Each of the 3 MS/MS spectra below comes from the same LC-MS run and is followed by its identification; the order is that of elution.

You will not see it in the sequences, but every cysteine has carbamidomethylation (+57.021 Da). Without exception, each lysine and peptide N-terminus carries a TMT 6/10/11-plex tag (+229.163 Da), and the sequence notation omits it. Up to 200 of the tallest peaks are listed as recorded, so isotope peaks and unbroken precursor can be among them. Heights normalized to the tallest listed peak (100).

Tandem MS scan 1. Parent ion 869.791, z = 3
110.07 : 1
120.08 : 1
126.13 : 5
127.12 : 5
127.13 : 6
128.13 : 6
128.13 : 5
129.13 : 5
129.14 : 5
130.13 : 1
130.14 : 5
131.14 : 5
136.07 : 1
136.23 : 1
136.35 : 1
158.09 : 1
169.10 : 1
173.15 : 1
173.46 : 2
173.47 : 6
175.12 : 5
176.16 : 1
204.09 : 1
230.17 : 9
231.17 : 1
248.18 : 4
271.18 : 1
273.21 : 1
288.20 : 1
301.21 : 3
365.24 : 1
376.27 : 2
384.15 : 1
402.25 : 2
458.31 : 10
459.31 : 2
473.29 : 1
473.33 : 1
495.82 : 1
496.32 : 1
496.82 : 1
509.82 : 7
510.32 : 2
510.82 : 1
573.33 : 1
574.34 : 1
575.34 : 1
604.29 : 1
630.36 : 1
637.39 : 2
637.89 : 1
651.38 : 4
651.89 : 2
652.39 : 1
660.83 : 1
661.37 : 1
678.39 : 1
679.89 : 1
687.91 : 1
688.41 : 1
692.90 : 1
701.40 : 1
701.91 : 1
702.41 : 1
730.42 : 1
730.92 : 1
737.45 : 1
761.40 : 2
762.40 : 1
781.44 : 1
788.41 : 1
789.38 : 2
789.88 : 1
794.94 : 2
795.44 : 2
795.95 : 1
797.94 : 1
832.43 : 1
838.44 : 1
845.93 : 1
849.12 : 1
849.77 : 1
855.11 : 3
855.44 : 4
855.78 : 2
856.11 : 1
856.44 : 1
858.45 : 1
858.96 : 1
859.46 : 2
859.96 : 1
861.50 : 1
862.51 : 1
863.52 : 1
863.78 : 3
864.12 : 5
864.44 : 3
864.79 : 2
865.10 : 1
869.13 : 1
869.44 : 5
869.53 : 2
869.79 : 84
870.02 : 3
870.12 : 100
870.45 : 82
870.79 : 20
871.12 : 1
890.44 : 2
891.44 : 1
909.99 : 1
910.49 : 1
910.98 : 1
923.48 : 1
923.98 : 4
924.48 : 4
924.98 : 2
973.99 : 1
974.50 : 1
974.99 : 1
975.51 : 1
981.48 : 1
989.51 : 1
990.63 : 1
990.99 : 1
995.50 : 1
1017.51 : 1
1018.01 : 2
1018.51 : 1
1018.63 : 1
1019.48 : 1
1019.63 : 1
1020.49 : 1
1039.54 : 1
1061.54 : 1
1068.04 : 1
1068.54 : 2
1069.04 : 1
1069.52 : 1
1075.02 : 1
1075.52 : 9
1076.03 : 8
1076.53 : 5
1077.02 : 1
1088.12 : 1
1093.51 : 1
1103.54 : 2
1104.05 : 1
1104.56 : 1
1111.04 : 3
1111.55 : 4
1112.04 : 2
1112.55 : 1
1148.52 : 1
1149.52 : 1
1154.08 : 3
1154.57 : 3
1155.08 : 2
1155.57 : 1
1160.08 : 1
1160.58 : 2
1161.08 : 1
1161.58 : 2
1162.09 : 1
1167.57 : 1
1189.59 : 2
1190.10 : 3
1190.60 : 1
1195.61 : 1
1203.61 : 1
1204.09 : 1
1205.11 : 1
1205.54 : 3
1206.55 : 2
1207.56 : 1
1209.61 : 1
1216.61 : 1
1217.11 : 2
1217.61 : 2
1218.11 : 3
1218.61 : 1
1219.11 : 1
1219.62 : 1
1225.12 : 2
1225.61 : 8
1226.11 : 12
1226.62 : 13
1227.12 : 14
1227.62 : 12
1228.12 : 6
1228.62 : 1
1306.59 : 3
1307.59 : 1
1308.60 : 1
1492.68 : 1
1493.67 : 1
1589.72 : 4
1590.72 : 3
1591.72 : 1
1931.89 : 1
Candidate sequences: {"ATATSKPWTGEEEMGDAVLR": "90%"}
Elemental formula: C107[13C]8H185N27[15N]2O37S; Theoretical neutral mass: 2606.3416 Da; Precursor neutral mass: 2606.351 Da
Interpreted peaks: 175.12 [y1] | 288.20 [y2] | 458.31 [y4] | 573.33 [y5] | 630.36 [y6] | 761.40 [y7] | 890.44 [y8] | 1019.48 [y9] | 1148.52 [y10] | 1205.54 [y11] | 1306.59 [y12] | 1492.68 [y13] | 1589.72 [y14] | 973.99 [y15++] | 1017.51 [y16++] | 1068.04 [y17++] | 1103.54 [y18++] | 1154.08 [y19++] | 301.21 [b1] | 402.25 [b2] | 473.29 [b3] | 574.34 [b4] | 661.37 [b5] | 1018.63 [b6] | 509.82 [b6++] | 651.38 [b8++] | 701.91 [b9++] | 730.42 [b10++] | 794.94 [b11++] | 859.46 [b12++] | 923.98 [b13++] | 989.51 [b14++] | 1018.01 [b15++] | 1075.52 [b16++] | 1111.04 [b17++] | 1160.58 [b18++] | 1217.11 [b19++] | 158.09 [y1-NH3] | 271.18 [y2-NH3] | 692.90 [b9-H2O++] | 273.21 [a1] | 990.63 [a6] | 863.78 [precursor-H2O+++] | 869.79 [precursor+++] | 230.17 [whole tag] | 126.13 [reporter] | 127.12 [reporter] | 127.13 [reporter] | 128.13 [reporter] | 128.13 [reporter] | 129.13 [reporter] | 129.14 [reporter] | 130.13 [reporter] | 130.14 [reporter] | 131.14 [reporter] | 231.17 [whole tag M+1] | 459.31 [y4 M+1] | 510.32 [b6++ M+1] | 510.82 [b6++ M+2] | 575.34 [b4 M+1] | 651.89 [b8++ M+1] | 652.39 [b8++ M+2] | 702.41 [b9++ M+1] | 730.92 [b10++ M+1] | 762.40 [y7 M+1] | 795.44 [b11++ M+1] | 795.95 [b11++ M+2] | 859.96 [b12++ M+1] | 864.12 [precursor-H2O+++ M+1] | 870.12 [precursor+++ M+1] | 870.45 [precursor+++ M+2] | 870.79 [precursor+++ M+3] | 891.44 [y8 M+1] | 924.48 [b13++ M+1] | 924.98 [b13++ M+2] | 974.50 [y15++ M+1] | 974.99 [y15++ M+2] | 1018.51 [b15++ M+1] | 1019.63 [b6 M+1] | 1020.49 [y9 M+1] | 1068.54 [y17++ M+1] | 1069.04 [y17++ M+2] | 1076.03 [b16++ M+1] | 1076.53 [b16++ M+2] | 1077.02 [b16++ M+3] | 1104.05 [y18++ M+1] | 1104.56 [y18++ M+2] | 1111.55 [b17++ M+1] | 1112.04 [b17++ M+2] | 1112.55 [b17++ M+3] | 1149.52 [y10 M+1] | 1154.57 [y19++ M+1] | 1155.08 [y19++ M+2] | 1155.57 [y19++ M+3] | 1161.08 [b18++ M+1] | 1161.58 [b18++ M+2] | 1162.09 [b18++ M+3] | 1206.55 [y11 M+1] | 1207.56 [y11 M+2] | 1217.61 [b19++ M+1] | 1218.11 [b19++ M+2] | 1218.61 [b19++ M+3] | 1307.59 [y12 M+1] | 1308.60 [y12 M+2] | 1493.67 [y13 M+1] | 1590.72 [y14 M+1] | 1591.72 [y14 M+2]

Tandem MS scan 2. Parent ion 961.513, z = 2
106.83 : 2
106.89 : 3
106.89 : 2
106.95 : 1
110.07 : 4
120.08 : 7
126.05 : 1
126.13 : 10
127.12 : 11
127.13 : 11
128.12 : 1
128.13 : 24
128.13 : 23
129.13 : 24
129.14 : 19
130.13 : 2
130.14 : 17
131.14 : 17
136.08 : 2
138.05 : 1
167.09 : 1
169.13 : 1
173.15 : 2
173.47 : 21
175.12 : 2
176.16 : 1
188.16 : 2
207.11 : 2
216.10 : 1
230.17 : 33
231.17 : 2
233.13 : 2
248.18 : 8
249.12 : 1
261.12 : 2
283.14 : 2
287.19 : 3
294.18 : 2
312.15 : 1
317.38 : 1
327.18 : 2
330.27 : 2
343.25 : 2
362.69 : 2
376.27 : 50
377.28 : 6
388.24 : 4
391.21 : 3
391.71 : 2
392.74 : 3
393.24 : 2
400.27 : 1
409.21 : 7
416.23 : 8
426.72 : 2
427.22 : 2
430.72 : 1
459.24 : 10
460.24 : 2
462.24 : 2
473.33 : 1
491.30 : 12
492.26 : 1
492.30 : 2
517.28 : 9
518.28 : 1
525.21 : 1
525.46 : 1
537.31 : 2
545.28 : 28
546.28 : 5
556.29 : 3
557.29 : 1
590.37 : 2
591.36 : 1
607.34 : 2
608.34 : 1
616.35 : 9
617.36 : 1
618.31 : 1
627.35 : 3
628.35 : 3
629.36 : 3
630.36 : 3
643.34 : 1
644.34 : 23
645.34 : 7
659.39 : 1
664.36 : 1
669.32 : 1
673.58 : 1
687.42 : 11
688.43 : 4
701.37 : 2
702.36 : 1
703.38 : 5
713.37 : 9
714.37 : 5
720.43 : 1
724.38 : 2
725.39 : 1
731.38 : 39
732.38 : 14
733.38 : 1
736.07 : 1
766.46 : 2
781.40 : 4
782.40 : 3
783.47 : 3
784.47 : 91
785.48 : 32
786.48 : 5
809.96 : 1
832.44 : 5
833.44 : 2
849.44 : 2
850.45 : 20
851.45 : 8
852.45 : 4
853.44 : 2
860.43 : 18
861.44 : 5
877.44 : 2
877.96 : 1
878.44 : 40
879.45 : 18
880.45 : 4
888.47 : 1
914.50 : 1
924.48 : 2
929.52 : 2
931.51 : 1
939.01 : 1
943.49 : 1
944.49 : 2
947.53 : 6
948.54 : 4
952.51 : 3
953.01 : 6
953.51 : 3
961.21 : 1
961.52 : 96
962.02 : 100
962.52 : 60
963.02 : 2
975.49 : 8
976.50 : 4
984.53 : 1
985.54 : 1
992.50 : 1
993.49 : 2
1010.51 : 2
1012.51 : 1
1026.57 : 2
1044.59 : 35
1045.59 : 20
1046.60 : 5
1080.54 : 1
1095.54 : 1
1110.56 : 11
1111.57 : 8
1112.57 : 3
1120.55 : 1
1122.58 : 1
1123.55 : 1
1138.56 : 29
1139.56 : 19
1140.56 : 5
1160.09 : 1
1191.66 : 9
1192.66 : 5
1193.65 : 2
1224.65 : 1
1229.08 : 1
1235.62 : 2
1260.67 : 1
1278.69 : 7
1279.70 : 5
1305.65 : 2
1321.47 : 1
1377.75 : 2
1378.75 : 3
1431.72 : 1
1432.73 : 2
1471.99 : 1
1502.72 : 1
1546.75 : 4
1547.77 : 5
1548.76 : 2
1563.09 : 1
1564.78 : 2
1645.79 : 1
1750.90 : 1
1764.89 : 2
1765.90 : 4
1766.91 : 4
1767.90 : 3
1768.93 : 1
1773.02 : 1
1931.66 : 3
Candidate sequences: {"GEEVSFPYPPVDK": "99%"}
Elemental formula: C84[13C]8H138N16[15N]2O26; Theoretical neutral mass: 1921.0239 Da; Precursor neutral mass: 1921.011 Da
Interpreted peaks: 376.27 [y1] | 491.30 [y2] | 590.37 [y3] | 687.42 [y4] | 784.47 [y5] | 947.53 [y6] | 1044.59 [y7] | 1191.66 [y8] | 1278.69 [y9] | 1377.75 [y10] | 287.19 [b1] | 416.23 [b2] | 545.28 [b3] | 644.34 [b4] | 731.38 [b5] | 878.44 [b6] | 975.49 [b7] | 1138.56 [b8] | 1235.62 [b9] | 1546.75 [b12] | 766.46 [y5-H2O] | 929.52 [y6-H2O] | 1260.67 [y9-H2O] | 713.37 [b5-H2O] | 860.43 [b6-H2O] | 1120.55 [b8-H2O] | 388.24 [a2] | 517.28 [a3] | 616.35 [a4] | 703.38 [a5] | 850.45 [a6] | 1110.56 [a8] | 952.51 [precursor-H2O++] | 953.01 [precursor-NH3++] | 961.52 [precursor++] | 233.13 [internal-PY-CO] | 261.12 [internal-PY] | 294.18 [internal-PPV] | 312.15 [internal-PVD] | 409.21 [internal-PPVD] | 669.32 [internal-PYPPVD] | 120.08 [Imm-F] | 136.08 [Imm-Y] | 230.17 [whole tag] | 126.13 [reporter] | 127.12 [reporter] | 127.13 [reporter] | 128.12 [reporter] | 128.13 [reporter] | 128.13 [reporter] | 129.13 [reporter] | 129.14 [reporter] | 130.13 [reporter] | 130.14 [reporter] | 131.14 [reporter] | 231.17 [whole tag M+1] | 377.28 [y1 M+1] | 492.30 [y2 M+1] | 518.28 [a3 M+1] | 546.28 [b3 M+1] | 617.36 [a4 M+1] | 645.34 [b4 M+1] | 688.43 [y4 M+1] | 714.37 [b5-H2O M+1] | 732.38 [b5 M+1] | 733.38 [b5 M+2] | 785.48 [y5 M+1] | 786.48 [y5 M+2] | 851.45 [a6 M+1] | 861.44 [b6-H2O M+1] | 879.45 [b6 M+1] | 880.45 [b6 M+2] | 948.54 [y6 M+1] | 953.51 [precursor-NH3++ M+1] | 962.02 [precursor++ M+1] | 962.52 [precursor++ M+2] | 963.02 [precursor++ M+3] | 976.50 [b7 M+1] | 1045.59 [y7 M+1] | 1046.60 [y7 M+2] | 1111.57 [a8 M+1] | 1112.57 [a8 M+2] | 1139.56 [b8 M+1] | 1140.56 [b8 M+2] | 1192.66 [y8 M+1] | 1193.65 [y8 M+2] | 1279.70 [y9 M+1] | 1378.75 [y10 M+1]

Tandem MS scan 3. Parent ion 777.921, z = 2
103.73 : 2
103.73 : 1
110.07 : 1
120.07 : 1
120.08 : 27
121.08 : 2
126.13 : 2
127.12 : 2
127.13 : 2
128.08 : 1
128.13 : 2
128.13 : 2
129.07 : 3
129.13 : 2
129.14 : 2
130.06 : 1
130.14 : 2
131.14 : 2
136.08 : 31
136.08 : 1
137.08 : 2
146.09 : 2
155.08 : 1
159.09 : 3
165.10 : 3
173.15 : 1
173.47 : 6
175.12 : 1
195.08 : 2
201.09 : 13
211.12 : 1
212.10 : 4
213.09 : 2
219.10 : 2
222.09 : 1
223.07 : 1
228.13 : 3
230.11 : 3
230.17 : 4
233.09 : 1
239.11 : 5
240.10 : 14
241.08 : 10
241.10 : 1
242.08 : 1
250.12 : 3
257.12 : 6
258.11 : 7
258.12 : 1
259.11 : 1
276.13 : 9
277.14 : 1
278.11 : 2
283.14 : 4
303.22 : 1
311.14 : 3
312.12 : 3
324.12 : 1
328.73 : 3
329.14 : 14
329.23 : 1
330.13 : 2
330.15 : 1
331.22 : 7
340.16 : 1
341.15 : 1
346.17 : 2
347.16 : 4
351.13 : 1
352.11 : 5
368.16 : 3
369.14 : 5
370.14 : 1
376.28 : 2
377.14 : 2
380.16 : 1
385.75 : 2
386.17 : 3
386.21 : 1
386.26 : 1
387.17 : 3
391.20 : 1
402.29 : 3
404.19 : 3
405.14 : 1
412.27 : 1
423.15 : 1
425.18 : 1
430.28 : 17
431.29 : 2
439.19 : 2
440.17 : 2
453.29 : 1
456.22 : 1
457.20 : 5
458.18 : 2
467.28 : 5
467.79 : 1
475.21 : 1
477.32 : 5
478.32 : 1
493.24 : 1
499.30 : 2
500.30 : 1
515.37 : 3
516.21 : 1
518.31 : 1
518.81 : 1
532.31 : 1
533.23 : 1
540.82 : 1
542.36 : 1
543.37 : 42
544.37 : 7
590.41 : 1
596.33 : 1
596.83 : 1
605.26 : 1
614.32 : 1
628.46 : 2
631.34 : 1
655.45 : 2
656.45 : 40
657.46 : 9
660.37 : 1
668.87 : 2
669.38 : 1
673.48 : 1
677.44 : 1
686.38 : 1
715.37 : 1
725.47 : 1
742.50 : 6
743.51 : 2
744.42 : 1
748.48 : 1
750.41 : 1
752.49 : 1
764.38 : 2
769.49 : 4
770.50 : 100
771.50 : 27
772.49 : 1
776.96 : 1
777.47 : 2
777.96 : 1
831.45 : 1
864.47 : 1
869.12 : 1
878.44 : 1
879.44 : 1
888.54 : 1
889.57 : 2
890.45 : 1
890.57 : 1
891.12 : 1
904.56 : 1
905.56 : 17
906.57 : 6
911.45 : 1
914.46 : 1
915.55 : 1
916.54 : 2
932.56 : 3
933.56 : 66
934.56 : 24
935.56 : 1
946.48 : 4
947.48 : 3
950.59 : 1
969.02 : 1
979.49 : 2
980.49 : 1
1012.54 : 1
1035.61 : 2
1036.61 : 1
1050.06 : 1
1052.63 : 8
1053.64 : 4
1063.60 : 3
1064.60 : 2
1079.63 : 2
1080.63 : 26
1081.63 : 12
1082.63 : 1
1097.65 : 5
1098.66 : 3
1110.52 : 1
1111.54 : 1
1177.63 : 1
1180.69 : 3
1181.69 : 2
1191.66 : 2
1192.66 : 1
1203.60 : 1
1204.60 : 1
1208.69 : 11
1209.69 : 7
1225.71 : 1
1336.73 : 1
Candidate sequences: {"TVLLNYFQQEA": "99%"}
Elemental formula: C69[13C]4H112N15[15N]O21; Theoretical neutral mass: 1553.8292 Da; Precursor neutral mass: 1553.827 Da
Interpreted peaks: 219.10 [y2] | 347.16 [y3] | 475.21 [y4] | 331.22 [b1] | 430.28 [b2] | 543.37 [b3] | 656.45 [b4] | 770.50 [b5] | 933.56 [b6] | 1080.63 [b7] | 1208.69 [b8] | 1336.73 [b9] | 201.09 [y2-H2O] | 329.14 [y3-H2O] | 330.13 [y3-NH3] | 457.20 [y4-H2O] | 458.18 [y4-NH3] | 605.26 [y5-NH3] | 412.27 [b2-H2O] | 752.49 [b5-H2O] | 915.55 [b6-H2O] | 916.54 [b6-NH3] | 1063.60 [b7-NH3] | 1191.66 [b8-NH3] | 303.22 [a1] | 402.29 [a2] | 515.37 [a3] | 628.46 [a4] | 742.50 [a5] | 905.56 [a6] | 1052.63 [a7] | 1180.69 [a8] | 228.13 [internal-LN] | 230.11 [internal-QE-CO] | 240.10 [internal-QE-H2O] | 250.12 [internal-NY-CO] | 257.12 [internal-QQ] | 258.11 [internal-QE] | 276.13 [internal-FQ] | 278.11 [internal-NY] | 283.14 [internal-YF-CO] | 311.14 [internal-YF] | 368.16 [internal-QQE-H2O] | 386.17 [internal-QQE] | 391.20 [internal-LNY] | 404.19 [internal-FQQ] | 425.18 [internal-NYF] | 439.19 [internal-YFQ] | 533.23 [internal-FQQE] | 120.08 [Imm-F] | 136.08 [Imm-Y] | 230.17 [whole tag] | 126.13 [reporter] | 127.12 [reporter] | 127.13 [reporter] | 128.13 [reporter] | 128.13 [reporter] | 129.13 [reporter] | 129.14 [reporter] | 130.14 [reporter] | 131.14 [reporter] | 121.08 [Imm-F M+1] | 137.08 [Imm-Y M+1] | 241.10 [internal-QE-H2O M+1] | 258.12 [internal-QQ M+1] | 277.14 [internal-FQ M+1] | 330.15 [y3-H2O M+1] | 431.29 [b2 M+1] | 544.37 [b3 M+1] | 657.46 [b4 M+1] | 743.51 [a5 M+1] | 771.50 [b5 M+1] | 906.57 [a6 M+1] | 934.56 [b6 M+1] | 935.56 [b6 M+2] | 1053.64 [a7 M+1] | 1064.60 [b7-NH3 M+1] | 1081.63 [b7 M+1] | 1082.63 [b7 M+2] | 1181.69 [a8 M+1] | 1192.66 [b8-NH3 M+1] | 1209.69 [b8 M+1]

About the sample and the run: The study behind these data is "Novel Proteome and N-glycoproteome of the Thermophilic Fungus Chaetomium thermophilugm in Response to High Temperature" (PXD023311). The biological material was derived from Thermochaetoides thermophila. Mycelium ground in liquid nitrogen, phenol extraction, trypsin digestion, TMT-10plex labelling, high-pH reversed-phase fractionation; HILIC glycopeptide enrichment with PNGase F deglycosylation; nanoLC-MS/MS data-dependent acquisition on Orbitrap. Sample details: strain: CGMCC 3.17990; material: mycelium; medium: CCM medium; time: 3 days growth; temperature: 30, 50 and 55 °C mixed in one TMT set; fraction: 13. The digest was prepared with trypsin. Recorded with HCD fragmentation (instrument: Q Exactive Plus).